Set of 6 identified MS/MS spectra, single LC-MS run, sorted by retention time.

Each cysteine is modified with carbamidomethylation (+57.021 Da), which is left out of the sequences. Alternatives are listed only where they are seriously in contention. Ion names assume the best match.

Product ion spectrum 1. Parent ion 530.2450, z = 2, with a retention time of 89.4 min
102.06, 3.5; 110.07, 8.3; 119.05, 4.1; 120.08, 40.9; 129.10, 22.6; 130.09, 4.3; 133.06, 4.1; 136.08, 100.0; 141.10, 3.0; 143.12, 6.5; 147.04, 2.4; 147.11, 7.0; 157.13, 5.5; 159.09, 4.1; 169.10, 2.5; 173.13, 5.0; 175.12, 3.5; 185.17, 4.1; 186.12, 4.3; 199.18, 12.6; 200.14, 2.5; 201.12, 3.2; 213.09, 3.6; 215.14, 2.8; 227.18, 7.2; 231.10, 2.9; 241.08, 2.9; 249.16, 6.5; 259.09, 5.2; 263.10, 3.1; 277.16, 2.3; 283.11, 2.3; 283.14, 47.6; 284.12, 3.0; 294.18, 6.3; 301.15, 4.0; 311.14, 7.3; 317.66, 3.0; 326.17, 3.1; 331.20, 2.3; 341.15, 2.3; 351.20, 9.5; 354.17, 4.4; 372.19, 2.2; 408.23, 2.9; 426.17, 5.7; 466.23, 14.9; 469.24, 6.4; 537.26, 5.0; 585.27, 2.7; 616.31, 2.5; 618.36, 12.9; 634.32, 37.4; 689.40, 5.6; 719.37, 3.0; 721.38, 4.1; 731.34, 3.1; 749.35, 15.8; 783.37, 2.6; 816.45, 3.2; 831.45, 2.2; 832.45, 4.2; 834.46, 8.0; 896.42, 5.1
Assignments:
* 294.18 = y2
* 351.20 = y3
* 466.23 = y4
* 537.26 = y5
* 634.32 = y6
* 317.66 = y6^2
* 749.35 = y7
* 896.42 = y8
* 311.14 = b2
* 426.17 = b3
* 277.16 = y2-NH3
* 731.34 = y7-H2O
* 283.14 = a2
* 141.10 = int(PA-CO)
* 169.10 = int(PA)
* 186.12 = int(GK)
* 213.09 = int(DP)
* 263.10 = int(FD)
* 284.12 = int(DPA)
* 301.15 = int(N[+0.9840]GK)
* 341.15 = int(PAN[+0.9840]G)
* 372.19 = int(AN[+0.9840]GK)
* 469.24 = int(PAN[+0.9840]GK)
* 120.08 = imm F
* 136.08 = imm Y
Assignment: YFDPAN[+0.9840]GKF - 0.99

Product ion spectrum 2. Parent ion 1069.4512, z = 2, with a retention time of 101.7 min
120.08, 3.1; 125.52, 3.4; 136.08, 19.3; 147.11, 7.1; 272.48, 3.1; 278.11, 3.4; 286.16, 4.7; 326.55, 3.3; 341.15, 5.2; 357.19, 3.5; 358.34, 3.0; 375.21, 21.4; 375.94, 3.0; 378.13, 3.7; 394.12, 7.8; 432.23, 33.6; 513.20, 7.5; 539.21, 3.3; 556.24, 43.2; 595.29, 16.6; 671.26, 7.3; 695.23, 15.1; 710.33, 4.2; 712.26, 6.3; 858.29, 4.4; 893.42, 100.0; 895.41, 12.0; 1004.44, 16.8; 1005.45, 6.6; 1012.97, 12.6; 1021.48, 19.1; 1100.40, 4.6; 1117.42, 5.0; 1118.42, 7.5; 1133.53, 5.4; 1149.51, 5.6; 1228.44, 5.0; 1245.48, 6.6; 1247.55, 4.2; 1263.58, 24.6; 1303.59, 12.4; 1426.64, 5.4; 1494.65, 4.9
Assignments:
* 147.11 = y1
* 375.21 = y3
* 432.23 = y4
* 595.29 = y5
* 893.42 = y8
* 1021.48 = y9
* 1263.58 = y11
* 1426.64 = y12
* 394.12 = b3
* 712.26 = b6
* 1117.42 = b9
* 1245.48 = b10
* 357.19 = y3-H2O
* 695.23 = b6-NH3
* 858.29 = b7-NH3
* 1100.40 = b9-NH3
* 378.13 = int(N[+0.9840]DF)
* 120.08 = imm F
* 136.08 = imm Y
Assignment: YN[+0.9840]DFGNYNQQPSNYGPMK - 0.95

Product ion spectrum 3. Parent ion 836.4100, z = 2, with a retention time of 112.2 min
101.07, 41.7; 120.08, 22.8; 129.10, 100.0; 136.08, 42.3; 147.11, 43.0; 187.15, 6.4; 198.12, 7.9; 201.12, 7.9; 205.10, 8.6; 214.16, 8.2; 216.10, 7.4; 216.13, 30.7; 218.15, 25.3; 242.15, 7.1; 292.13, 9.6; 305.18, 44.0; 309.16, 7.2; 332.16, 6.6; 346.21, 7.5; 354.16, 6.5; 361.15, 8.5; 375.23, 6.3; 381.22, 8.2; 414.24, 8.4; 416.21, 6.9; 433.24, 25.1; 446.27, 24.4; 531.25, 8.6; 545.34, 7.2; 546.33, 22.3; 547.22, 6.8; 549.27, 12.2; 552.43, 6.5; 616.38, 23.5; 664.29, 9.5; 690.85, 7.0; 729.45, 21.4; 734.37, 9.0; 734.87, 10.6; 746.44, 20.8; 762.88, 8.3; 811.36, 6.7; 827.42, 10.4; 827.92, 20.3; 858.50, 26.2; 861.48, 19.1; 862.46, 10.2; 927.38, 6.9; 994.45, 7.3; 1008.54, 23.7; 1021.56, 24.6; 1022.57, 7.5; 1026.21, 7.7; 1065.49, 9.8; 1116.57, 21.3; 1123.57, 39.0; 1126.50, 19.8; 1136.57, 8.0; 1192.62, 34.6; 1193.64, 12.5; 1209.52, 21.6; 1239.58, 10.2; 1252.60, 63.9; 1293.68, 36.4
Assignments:
* 147.11 = y1
* 218.15 = y2
* 305.18 = y3
* 433.24 = y4
* 546.33 = y5
* 746.44 = y7
* 861.48 = y8
* 1008.54 = y9
* 1123.57 = y10
* 1252.60 = y11
* 690.85 = y12^2
* 734.37 = y13^2
* 762.88 = y14^2
* 205.10 = b2
* 292.13 = b3
* 549.27 = b5
* 664.29 = b6
* 811.36 = b7
* 1126.50 = b10
* 1239.58 = b11
* 129.10 = y1-H2O
* 201.12 = y2-NH3
* 416.21 = y4-NH3
* 531.25 = b5-H2O
* 827.42 = precursor-H2O^2
* 827.92 = precursor-NH3^2
* 198.12 = int(SK-H2O)
* 214.16 = int(LQ-CO)
* 216.10 = int(QS)
* 216.13 = int(SK)
* 242.15 = int(LQ)
* 101.07 = imm Q
* 120.08 = imm F
Assignment: FGSKEDFDSLLQSAK - 0.90

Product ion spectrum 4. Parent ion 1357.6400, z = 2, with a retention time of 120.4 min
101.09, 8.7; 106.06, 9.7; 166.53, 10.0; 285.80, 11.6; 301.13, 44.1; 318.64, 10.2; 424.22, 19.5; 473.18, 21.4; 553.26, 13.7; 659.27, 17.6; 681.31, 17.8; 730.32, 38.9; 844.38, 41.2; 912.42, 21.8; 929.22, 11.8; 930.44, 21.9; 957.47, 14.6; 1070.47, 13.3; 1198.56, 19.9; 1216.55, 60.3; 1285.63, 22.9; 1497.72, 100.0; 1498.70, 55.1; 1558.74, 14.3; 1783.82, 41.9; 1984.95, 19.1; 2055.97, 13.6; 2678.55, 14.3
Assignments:
* 424.22 = y3
* 553.26 = y4
* 681.31 = y5
* 844.38 = y6
* 957.47 = y7
* 1285.63 = y11
* 1497.72 = y13
* 1783.82 = y16
* 301.13 = b2
* 473.18 = b4
* 659.27 = b6
* 730.32 = b7
* 930.44 = b9
* 1216.55 = b12
* 912.42 = b9-H2O
* 1070.47 = b11-H2O
* 1198.56 = b12-H2O
Assignment: YHGDSVASLGTQPDLGSALYQENYK via the M+1 peak - 0.90

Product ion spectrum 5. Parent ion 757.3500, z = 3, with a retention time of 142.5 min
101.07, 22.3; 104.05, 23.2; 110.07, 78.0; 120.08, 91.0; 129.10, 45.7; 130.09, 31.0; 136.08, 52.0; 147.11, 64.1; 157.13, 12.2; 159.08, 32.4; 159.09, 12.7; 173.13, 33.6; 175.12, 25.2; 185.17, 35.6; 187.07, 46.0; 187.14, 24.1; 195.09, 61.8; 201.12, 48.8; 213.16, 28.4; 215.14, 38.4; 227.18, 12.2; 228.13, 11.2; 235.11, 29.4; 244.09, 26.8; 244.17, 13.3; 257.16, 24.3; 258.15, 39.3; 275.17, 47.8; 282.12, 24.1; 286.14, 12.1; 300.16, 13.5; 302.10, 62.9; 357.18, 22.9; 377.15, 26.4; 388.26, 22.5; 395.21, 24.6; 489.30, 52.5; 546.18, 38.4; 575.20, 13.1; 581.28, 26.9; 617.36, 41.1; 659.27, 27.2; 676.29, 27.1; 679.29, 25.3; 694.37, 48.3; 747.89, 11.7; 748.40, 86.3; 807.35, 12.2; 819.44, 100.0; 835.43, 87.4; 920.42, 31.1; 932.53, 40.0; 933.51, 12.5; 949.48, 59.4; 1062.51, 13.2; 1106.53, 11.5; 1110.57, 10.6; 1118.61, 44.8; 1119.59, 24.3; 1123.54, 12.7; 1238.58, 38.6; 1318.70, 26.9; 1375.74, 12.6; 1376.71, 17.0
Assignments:
* 147.11 = y1
* 275.17 = y2
* 388.26 = y3
* 489.30 = y4
* 617.36 = y5
* 748.40 = y6
* 835.43 = y7
* 949.48 = y8
* 1123.54 = y10
* 1238.58 = y11
* 187.07 = b2
* 302.10 = b3
* 676.29 = b6
* 129.10 = y1-H2O
* 130.09 = y1-NH3
* 257.16 = y2-H2O
* 258.15 = y2-NH3
* 546.18 = b5-NH3
* 659.27 = b6-NH3
* 159.08 = a2
* 187.14 = int(TI-CO)
* 215.14 = int(TI)
* 228.13 = int(NL)
* 244.09 = int(GDA)
* 286.14 = int(LGD)
* 300.16 = int(DAL)
* 357.18 = int(LGDA)
* 377.15 = int(DFN)
* 101.07 = imm Q
* 104.05 = imm M
* 120.08 = imm F
Assignment: GEDFNLGDALDSSNSMQTIQK - 0.99

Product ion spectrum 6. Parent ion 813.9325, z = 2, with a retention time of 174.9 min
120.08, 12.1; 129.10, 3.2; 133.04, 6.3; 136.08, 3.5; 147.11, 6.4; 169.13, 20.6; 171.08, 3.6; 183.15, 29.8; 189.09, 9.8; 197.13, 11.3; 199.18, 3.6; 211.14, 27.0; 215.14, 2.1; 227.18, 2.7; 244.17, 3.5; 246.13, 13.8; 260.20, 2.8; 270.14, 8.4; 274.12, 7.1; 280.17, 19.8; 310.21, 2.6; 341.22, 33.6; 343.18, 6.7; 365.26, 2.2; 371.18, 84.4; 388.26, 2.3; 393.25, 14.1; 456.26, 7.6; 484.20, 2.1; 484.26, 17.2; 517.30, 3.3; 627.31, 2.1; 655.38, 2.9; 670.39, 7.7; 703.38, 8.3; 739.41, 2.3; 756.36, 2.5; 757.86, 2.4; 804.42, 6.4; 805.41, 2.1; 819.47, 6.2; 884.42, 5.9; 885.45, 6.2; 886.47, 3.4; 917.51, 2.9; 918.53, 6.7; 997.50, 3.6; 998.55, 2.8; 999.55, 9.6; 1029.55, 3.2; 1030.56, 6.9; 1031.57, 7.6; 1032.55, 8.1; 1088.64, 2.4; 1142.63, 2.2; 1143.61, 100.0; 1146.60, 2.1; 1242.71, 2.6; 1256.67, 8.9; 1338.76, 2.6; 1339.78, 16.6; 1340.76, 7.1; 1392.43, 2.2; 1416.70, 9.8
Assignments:
* 147.11 = y1
* 260.20 = y2
* 388.26 = y3
* 517.30 = y4
* 703.38 = y5
* 804.42 = y6
* 917.51 = y7
* 1143.61 = y9
* 1416.70 = y11
* 211.14 = b2
* 371.18 = b3
* 484.26 = b4
* 129.10 = y1-H2O
* 183.15 = a2
* 343.18 = a3
* 456.26 = a4
* 805.41 = precursor-NH3^2
* 197.13 = int(LT-H2O)
* 215.14 = int(LT)
* 246.13 = int(LC-CO)
* 274.12 = int(LC)
* 627.31 = int(PELTW)
* 756.36 = int(PELTWE)
* 133.04 = imm C(cam)
Assignment: PLCIPELTWEQLK - 0.99

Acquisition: Species: Homo sapiens. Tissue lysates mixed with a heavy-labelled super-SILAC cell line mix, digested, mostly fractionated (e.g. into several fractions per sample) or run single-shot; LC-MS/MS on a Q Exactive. Conditions of this sample: strain: MCF7; material: cell line. Fragmentation was carried out by HCD.